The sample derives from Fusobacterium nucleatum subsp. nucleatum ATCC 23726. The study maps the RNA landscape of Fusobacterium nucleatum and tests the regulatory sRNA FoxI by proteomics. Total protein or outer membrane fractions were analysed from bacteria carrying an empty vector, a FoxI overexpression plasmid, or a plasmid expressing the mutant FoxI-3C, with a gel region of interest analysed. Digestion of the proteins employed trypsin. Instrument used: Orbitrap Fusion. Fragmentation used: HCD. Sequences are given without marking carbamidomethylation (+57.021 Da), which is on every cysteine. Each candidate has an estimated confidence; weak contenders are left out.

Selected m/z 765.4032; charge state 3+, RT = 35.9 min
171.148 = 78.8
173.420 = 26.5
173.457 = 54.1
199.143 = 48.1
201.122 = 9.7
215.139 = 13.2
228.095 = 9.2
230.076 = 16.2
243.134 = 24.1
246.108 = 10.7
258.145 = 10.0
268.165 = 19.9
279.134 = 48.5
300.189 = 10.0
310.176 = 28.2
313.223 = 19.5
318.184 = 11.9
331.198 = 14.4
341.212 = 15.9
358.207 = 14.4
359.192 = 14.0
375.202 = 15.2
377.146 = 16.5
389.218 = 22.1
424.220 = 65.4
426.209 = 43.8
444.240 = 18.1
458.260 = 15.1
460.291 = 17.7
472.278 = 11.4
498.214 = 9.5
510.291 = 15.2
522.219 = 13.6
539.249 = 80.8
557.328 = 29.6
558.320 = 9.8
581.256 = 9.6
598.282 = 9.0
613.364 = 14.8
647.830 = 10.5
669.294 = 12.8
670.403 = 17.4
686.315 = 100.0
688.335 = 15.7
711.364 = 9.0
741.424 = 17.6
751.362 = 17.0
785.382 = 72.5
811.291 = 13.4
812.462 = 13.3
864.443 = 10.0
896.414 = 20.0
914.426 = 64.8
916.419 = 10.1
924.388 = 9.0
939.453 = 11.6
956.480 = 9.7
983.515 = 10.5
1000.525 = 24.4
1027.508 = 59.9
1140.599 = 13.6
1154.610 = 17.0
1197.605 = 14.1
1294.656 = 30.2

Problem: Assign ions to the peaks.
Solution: 310.176 y2; 424.220 y3; 539.249 y4; 686.315 y5; 785.382 y6; 914.426 y7; 1027.508 y8; 1140.599 y9; 1197.605 y10; 1294.656 y11; 647.830 y11++; 199.143 b2; 300.189 b3; 444.240 b5; 557.328 b6; 670.403 b7; 1000.525 b10; 1154.610 b12; 522.219 y4-NH3; 669.294 y5-NH3; 896.414 y7-H2O; 983.515 b10-NH3; 171.148 a2; 201.122 internal VT; 215.139 internal IT; 228.095 internal TSG-H2O; 230.076 internal DN; 243.134 internal LE; 246.108 internal TSG; 258.145 internal SGI; 268.165 internal PGL; 359.192 internal TSGI; 377.146 internal FDN; 510.291 internal PGLLE

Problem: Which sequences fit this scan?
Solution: VVTSGIITDNPGLLEVFDNYK
Confidence: secure

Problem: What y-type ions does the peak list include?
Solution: y2, y3, y4, y5, y6, y7, y8, y9, y10 and y11.